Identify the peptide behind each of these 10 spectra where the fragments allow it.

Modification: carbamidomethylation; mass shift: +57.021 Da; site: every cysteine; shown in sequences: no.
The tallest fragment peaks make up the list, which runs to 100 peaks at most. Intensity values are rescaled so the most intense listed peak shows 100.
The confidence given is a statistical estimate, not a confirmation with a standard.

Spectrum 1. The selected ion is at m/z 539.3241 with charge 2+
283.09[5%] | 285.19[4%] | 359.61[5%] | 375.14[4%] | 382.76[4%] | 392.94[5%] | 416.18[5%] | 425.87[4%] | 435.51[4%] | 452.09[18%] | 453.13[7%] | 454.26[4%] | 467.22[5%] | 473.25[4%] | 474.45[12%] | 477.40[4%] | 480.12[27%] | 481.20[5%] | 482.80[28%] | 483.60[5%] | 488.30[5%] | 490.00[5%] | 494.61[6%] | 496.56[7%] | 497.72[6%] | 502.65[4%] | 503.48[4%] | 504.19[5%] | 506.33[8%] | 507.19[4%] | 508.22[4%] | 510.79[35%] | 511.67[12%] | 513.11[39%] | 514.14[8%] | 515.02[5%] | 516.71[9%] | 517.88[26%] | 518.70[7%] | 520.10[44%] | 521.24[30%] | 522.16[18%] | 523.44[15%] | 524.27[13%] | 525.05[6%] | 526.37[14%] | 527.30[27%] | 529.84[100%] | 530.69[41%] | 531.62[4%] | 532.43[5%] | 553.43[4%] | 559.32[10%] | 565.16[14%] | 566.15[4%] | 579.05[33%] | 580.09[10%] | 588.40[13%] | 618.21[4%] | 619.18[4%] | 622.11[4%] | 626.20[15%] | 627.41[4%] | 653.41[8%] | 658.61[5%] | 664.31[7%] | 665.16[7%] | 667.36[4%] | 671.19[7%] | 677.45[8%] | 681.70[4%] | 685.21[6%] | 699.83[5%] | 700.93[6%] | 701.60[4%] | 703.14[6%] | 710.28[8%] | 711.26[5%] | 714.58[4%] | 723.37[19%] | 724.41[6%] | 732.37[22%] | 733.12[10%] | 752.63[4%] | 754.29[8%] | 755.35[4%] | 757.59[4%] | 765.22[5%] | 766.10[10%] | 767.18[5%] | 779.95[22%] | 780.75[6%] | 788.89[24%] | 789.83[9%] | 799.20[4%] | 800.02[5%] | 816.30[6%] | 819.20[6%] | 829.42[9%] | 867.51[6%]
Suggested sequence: IPLQLPPGSR 0.85; alternatively none of these 0.15
Chemical formula: C49H84N14O13; Mass error: -0.5 ppm; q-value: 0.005; Measured neutral mass: 1076.634 Da; Order taken from the database: P2-L3, P7-G8, S9-R10
Peak identities:
y4+: 416.18
b4+: 452.09
b4+ 13C: 453.13
y9++: 482.80
y5+: 513.11
y5+ 13C: 514.14
precursor-H2O++: 529.84
b5+: 565.16
b5+ 13C: 566.15
y6+: 626.20
y7+: 754.29
y7+ 13C: 755.35
b8+: 816.30

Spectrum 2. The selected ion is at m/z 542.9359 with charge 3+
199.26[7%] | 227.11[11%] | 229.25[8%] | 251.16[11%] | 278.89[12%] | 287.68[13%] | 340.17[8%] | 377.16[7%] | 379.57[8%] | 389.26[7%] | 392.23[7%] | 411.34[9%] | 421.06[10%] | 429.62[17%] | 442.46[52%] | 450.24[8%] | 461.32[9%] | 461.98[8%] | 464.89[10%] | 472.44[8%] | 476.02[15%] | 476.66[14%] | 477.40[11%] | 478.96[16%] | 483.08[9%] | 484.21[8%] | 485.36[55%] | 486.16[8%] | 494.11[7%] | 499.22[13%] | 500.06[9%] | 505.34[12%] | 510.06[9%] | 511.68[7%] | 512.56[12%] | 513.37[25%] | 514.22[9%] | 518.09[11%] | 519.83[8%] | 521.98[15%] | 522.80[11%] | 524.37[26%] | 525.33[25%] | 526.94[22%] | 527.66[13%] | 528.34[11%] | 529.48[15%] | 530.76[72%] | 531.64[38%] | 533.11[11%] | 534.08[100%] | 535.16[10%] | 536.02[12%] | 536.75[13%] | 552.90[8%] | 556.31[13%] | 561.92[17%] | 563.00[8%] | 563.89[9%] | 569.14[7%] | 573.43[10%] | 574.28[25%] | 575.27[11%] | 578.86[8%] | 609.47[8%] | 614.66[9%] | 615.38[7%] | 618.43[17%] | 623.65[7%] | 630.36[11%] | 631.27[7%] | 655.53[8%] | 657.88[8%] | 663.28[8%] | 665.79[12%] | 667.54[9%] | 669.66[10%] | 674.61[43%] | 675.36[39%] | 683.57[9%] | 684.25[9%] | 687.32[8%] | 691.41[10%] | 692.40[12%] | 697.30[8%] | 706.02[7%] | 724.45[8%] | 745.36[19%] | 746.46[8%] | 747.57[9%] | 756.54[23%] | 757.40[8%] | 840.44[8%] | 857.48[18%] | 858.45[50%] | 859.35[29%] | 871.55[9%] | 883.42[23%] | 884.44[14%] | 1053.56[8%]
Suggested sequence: DYLLFHTYPTSNR 0.60; alternatively none of these 0.40
Measured neutral mass: 1625.786 Da
Peak identities:
a2+: 251.16
b3+: 392.23
b4+: 505.34
y9-H2O++: 552.90
y5-H2O+: 556.31
y9++: 561.92
y5+: 574.28
y5+ 13C: 575.27
y10-H2O++: 609.47
y10++: 618.43
y11++: 674.61
y12++: 756.54
b8+: 1053.56

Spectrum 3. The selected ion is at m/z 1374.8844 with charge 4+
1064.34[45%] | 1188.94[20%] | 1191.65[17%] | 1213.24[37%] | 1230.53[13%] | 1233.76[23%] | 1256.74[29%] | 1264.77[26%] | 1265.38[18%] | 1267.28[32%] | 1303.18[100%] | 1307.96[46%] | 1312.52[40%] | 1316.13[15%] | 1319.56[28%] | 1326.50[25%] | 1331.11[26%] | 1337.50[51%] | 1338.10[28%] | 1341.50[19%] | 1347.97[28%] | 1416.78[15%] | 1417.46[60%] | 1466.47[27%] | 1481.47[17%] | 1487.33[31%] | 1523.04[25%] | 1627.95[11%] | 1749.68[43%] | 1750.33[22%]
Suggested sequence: unknown
Measured neutral mass: 5495.508 Da

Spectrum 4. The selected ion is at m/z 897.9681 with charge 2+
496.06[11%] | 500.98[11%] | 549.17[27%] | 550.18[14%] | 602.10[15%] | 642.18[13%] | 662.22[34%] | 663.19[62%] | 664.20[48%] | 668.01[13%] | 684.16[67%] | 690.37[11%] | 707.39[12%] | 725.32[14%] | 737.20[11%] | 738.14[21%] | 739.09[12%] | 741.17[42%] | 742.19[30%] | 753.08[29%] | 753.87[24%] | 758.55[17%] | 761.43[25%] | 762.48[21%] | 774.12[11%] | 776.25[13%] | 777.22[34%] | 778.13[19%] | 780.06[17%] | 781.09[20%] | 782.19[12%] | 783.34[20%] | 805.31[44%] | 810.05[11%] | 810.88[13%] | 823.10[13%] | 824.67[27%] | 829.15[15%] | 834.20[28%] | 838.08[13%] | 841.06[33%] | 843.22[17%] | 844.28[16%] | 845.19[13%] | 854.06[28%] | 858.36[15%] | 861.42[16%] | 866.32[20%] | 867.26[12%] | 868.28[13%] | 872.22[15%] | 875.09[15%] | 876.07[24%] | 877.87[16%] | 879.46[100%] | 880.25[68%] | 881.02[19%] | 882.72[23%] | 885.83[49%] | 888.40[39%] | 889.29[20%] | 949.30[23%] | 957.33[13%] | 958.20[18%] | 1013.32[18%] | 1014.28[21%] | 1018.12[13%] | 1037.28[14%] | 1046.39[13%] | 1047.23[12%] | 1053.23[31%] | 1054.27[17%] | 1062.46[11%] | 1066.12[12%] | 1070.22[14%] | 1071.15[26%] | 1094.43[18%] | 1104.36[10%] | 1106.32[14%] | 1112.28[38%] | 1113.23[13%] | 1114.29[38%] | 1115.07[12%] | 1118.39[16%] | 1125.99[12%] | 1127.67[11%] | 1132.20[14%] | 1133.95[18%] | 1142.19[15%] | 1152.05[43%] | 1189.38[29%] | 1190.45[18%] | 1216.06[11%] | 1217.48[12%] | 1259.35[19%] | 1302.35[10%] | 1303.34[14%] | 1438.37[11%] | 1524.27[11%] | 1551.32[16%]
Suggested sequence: no confident match
Measured neutral mass: 1793.922 Da

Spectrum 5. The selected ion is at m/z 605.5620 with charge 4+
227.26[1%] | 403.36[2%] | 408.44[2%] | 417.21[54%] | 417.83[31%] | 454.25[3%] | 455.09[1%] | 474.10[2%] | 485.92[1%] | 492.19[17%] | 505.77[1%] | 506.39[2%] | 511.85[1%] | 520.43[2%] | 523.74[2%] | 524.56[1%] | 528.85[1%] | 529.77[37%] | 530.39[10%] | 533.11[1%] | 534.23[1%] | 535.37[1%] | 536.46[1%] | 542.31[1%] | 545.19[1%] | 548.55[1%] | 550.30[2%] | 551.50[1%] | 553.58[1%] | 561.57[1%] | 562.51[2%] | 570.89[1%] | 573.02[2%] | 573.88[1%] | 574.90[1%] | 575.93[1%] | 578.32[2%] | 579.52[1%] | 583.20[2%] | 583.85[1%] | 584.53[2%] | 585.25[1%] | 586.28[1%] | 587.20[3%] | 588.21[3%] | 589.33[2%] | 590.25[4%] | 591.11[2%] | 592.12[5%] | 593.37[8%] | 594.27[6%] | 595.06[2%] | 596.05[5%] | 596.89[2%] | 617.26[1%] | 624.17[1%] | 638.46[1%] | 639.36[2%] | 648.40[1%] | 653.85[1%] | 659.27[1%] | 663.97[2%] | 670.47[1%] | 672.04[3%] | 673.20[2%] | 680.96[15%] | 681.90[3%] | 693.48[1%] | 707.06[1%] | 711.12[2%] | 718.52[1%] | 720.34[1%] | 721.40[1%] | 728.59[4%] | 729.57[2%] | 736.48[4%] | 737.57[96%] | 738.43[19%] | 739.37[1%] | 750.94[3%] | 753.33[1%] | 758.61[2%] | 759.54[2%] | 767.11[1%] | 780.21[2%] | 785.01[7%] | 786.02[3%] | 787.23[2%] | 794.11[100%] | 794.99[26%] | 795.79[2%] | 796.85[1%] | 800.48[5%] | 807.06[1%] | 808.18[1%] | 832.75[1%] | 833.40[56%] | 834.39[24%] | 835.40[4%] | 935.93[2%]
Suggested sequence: EDTHKHEELLQLLPEGFLDR 0.90
Chemical formula: C107H167N29O35; Mass error: +0.4 ppm; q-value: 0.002; Measured neutral mass: 2418.219 Da; Order taken from the database: E1-Q11, E15-G16, F17-R20
Peak identities:
y7++: 417.21
b12+++: 492.19
b13+++: 529.77
y9++: 530.39
y4+: 550.30
y4+ 13C: 551.50
y5-NH3+: 590.25
b5-H2O+: 593.37
b11++: 680.96
y6+: 736.48
b12++: 737.57
b13++: 794.11
y7+: 833.40
y7+ 13C: 834.39

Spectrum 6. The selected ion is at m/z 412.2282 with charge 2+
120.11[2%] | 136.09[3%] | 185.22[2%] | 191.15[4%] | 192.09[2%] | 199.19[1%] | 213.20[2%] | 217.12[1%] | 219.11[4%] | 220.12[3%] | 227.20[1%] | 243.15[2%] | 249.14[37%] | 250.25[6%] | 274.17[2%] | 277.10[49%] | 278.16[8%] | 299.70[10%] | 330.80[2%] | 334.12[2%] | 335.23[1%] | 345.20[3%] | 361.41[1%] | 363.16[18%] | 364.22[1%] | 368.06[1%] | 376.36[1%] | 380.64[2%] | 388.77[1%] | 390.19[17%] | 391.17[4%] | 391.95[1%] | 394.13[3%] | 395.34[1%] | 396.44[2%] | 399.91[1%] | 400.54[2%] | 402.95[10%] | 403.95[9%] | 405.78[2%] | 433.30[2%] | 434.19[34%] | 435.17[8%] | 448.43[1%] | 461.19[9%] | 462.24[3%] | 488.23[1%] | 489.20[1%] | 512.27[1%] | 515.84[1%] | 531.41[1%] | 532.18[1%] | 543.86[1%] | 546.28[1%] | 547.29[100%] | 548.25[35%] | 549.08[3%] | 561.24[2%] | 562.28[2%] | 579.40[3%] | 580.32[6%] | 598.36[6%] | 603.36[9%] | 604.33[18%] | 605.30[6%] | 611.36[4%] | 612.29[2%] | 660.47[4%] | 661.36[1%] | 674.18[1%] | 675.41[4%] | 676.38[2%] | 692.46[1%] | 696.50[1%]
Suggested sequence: YLIAGMR 0.45; alternatively none of these 0.55
Measured neutral mass: 822.442 Da
Peak identities:
a2+: 249.14
y5++: 274.17
b2+: 277.10
y3-H2O+: 345.20
y3+: 363.16
y3+ 13C: 364.22
b3+: 390.19
b3+ 13C: 391.17
precursor-H2O++: 402.95
a4+: 433.30
y4+: 434.19
y4+ 13C: 435.17
b4+: 461.19
b4+ 13C: 462.24
y5+: 547.29
y5+ 13C: 548.25
y6+: 660.47
y6+ 13C: 661.36

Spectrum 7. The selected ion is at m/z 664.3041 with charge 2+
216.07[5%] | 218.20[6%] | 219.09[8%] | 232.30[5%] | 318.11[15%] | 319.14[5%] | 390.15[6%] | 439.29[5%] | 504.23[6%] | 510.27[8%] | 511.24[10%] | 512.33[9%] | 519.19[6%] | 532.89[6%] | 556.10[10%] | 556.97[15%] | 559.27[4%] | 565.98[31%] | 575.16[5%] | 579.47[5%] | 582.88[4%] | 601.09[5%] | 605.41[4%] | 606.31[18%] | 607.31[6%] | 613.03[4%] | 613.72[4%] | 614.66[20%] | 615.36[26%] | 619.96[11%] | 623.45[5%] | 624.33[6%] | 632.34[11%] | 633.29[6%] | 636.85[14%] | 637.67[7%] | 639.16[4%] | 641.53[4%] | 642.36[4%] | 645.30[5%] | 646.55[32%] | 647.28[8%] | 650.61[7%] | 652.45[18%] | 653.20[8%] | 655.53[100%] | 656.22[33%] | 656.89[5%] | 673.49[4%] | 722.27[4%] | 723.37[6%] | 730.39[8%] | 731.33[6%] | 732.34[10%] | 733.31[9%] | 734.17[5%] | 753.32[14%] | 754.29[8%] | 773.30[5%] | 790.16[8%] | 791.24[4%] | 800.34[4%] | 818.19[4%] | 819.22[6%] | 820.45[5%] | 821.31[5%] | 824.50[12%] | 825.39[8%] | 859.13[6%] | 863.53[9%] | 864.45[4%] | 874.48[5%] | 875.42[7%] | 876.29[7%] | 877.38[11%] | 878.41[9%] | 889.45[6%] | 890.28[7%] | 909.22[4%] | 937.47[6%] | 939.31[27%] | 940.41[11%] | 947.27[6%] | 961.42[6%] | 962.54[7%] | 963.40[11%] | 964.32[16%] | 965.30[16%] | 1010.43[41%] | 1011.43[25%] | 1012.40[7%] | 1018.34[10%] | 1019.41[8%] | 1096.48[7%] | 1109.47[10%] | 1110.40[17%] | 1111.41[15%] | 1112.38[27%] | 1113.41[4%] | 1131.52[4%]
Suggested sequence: M(+15.99)AVADAFSETNR 0.90
Chemical formula: C54H86N16O21S; Mass error: +4.7 ppm; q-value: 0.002; Measured neutral mass: 1326.594 Da; Order taken from the database: M1-A2, T10-R12
Peak identities:
b2+: 219.09
b3+: 318.11
y3+: 390.15
b5+: 504.23
y4+: 519.19
b6+: 575.16
y5+: 606.31
y5+ 13C: 607.31
precursor-H2O++: 655.53
precursor-NH3++: 656.22
b7+: 722.27
y6+: 753.32
y6+ 13C: 754.29
y7+: 824.50
y7+ 13C: 825.39
y8+: 939.31
y8+ 13C: 940.41
y9+: 1010.43
y9+ 13C: 1011.43
y10+: 1109.47

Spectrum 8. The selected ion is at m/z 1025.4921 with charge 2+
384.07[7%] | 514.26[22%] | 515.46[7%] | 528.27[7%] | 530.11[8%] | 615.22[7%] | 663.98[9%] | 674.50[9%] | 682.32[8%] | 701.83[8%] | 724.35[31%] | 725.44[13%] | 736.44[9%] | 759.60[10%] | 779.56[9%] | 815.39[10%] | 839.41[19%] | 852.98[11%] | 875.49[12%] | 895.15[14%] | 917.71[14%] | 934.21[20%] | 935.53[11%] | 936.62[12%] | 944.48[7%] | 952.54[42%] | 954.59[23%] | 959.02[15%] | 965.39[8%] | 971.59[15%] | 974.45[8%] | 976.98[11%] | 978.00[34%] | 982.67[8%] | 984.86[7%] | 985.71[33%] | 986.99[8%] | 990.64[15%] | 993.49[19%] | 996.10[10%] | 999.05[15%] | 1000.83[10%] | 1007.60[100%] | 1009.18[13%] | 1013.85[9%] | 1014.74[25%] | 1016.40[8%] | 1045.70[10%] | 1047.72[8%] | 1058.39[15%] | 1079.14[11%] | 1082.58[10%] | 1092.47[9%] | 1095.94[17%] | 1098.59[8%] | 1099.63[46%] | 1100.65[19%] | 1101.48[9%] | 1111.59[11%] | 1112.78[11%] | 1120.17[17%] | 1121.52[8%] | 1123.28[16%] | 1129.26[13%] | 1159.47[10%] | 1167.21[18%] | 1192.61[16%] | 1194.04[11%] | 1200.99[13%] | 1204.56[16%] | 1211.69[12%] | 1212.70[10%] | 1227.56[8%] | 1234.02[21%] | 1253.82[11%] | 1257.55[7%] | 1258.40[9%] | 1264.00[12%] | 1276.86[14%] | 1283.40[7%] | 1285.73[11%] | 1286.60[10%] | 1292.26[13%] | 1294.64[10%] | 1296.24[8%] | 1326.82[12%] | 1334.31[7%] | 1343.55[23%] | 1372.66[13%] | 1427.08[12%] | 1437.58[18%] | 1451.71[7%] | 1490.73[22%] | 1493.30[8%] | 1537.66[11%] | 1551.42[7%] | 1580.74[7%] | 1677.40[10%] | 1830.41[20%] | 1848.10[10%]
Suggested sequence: ANDFLM(+15.99)GWFLDPIFYGK 0.85; alternatively none of these 0.15
Chemical formula: C100H136N20O25S; Mass error: -0.5 ppm; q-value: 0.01; Measured neutral mass: 2048.970 Da; Order taken from the database: A1-D3, F4-G7, P12-I13, F14-K17
Peak identities:
y4+: 514.26
y6+: 724.35
y6+ 13C: 725.44
y7+: 839.41
y14++: 875.49
y8-NH3+: 935.53
y8+: 952.54
precursor-H2O++: 1016.40
y9-NH3+: 1082.58
b9+: 1098.59
y9+: 1099.63
y9+ 13C: 1100.65
b10+: 1211.69
b10+ 13C: 1212.70
y10+: 1285.73
y10+ 13C: 1286.60

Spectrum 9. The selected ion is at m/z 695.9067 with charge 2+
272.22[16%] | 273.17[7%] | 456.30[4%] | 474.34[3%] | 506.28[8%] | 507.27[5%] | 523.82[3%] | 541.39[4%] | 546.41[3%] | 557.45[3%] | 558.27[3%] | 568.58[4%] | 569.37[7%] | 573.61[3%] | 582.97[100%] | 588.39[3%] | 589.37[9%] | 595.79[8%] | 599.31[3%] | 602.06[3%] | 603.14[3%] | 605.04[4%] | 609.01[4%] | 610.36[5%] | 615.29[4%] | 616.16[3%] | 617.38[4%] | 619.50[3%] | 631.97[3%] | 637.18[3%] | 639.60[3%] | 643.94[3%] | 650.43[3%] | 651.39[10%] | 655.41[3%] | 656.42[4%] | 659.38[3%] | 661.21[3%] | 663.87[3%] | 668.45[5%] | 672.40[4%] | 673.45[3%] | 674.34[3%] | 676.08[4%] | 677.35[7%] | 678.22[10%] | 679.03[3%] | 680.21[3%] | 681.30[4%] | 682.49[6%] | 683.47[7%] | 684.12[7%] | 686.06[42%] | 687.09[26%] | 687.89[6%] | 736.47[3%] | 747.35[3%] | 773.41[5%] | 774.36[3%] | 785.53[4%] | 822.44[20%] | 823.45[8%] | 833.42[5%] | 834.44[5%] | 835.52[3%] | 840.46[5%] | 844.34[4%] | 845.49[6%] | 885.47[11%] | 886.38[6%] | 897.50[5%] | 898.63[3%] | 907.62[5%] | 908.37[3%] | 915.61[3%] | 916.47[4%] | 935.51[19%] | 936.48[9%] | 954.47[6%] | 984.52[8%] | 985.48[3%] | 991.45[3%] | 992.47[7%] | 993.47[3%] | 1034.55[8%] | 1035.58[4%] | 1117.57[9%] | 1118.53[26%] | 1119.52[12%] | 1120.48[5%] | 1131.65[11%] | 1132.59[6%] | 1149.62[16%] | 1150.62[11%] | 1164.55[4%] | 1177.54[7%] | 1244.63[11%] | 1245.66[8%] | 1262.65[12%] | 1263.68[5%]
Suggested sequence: KLDVLSNDVFIK 0.90
Chemical formula: C64H107N15O19; Mass error: +8.7 ppm; Measured neutral mass: 1389.799 Da; Order taken from the database: N7-D8
Peak identities:
b4+: 456.30
y4+: 506.28
a5+: 541.39
b5+: 569.37
b6+: 656.42
y7+: 822.44
y7+ 13C: 823.45
b8+: 885.47
b8+ 13C: 886.38
y8+: 935.51
y8+ 13C: 936.48
b9+: 984.52
b9+ 13C: 985.48
y9+: 1034.55
y9+ 13C: 1035.58
b10+: 1131.65
y10+: 1149.62
y10+ 13C: 1150.62
b11+: 1244.63
y11+: 1262.65
y11+ 13C: 1263.68

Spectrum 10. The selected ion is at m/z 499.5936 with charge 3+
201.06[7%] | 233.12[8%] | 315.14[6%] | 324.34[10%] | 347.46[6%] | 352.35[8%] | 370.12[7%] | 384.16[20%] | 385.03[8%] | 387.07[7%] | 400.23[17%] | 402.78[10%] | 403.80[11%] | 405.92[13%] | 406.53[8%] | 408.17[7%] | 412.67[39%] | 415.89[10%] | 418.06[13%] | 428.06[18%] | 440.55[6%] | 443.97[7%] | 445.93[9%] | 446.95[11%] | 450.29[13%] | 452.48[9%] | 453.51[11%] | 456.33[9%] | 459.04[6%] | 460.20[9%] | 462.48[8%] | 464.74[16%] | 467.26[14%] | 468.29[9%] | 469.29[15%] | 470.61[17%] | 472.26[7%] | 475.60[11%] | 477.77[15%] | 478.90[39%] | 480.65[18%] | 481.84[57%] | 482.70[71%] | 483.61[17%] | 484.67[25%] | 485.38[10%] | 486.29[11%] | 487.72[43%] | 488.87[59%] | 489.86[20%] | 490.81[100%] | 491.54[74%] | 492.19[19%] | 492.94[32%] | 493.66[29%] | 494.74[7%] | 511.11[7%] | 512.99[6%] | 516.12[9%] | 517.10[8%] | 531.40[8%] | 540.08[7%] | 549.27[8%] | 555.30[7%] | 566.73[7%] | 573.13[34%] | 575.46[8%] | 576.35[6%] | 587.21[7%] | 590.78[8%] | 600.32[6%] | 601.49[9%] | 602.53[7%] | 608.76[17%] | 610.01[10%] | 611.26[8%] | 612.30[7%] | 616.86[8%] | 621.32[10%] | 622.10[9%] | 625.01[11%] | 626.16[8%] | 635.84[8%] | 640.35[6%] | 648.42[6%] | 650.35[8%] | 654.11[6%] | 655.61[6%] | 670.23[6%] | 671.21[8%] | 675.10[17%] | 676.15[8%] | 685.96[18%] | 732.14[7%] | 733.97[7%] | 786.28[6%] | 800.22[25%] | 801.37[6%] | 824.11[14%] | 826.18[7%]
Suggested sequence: no peptide assigned
Measured neutral mass: 1495.759 Da

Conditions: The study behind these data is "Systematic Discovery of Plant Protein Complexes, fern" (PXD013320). The biological material was derived from Ceratopteris richardii. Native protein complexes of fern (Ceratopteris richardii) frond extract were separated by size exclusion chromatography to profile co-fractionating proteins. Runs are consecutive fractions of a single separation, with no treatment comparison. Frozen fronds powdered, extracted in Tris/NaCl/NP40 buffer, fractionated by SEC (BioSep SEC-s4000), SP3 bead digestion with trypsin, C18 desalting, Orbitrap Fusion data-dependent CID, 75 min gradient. Protease used: trypsin. Acquisition was done on Orbitrap Fusion. Low-resolution MS/MS; allow 0.5 m/z on fragment masses.